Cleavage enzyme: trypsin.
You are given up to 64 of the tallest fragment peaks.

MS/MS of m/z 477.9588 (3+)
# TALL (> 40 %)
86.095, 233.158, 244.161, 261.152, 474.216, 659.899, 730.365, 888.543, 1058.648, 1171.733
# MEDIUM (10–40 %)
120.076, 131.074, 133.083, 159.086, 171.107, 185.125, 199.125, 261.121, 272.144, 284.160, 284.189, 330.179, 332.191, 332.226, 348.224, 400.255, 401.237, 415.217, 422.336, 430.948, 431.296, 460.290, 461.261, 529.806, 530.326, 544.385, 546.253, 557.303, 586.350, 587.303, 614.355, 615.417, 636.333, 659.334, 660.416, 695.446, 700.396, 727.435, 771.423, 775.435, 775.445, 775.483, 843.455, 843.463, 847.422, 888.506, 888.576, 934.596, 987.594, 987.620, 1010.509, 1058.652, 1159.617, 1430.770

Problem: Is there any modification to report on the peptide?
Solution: Modified: yes (carbamidomethylation on C7).

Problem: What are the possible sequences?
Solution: LFLAVLC[Carbamidomethyl]ALVGKK [99%]

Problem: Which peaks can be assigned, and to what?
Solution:
332.226	y3
431.296	y4
544.385	y5
615.417	y6
775.445	y7
888.543	y8
987.594	y9
1058.648	y10
1171.733	y11
659.899	y12²⁺
888.506	b8
86.095	Imm-L/I

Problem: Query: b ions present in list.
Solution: b8.